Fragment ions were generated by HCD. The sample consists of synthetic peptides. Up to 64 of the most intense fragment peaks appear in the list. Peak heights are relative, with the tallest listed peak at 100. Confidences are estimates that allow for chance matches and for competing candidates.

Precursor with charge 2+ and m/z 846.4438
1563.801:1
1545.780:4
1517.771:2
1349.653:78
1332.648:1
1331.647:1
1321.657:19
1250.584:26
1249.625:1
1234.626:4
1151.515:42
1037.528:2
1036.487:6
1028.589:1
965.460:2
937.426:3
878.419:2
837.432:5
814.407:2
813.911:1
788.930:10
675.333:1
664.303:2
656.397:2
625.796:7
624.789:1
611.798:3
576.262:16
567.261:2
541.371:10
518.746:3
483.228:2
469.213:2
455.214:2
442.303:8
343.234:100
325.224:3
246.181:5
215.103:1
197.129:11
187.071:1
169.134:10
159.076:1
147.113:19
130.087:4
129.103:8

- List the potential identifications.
  DASSFRC[+57.0215]LVDVVPVK (firm)

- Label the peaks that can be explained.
  147.113 → y1
246.181 → y2
343.234 → y3
442.303 → y4
541.371 → y5
656.397 → y6
1028.589 → y9
788.930 → y14++
187.071 → b2
664.303 → b6
937.426 → b8
469.213 → b8++
1036.487 → b9
518.746 → b9++
1151.515 → b10
576.262 → b10++
1250.584 → b11
625.796 → b11++
1349.653 → b12
675.333 → b12++
1545.780 → b14
129.103 → y1-H2O
130.087 → y1-NH3
325.224 → y3-H2O
567.261 → b10-H2O++
1331.647 → b12-H2O
159.076 → a2
1321.657 → a12
1517.771 → a14
837.432 → precursor-H2O++
169.134 → VP-CO internal
197.129 → VP internal
215.103 → VD internal
1332.648 → b12-H2O 13C

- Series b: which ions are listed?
  b2, b6, b8, b9, b10, b11, b12 and b14.

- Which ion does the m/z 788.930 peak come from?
  m/z 788.930 = y14++; the last 14 residues (ASSFRCLVDVVPVK), charge 2+.

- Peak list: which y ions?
  y1, y2, y3, y4, y5, y6, y9 and y14.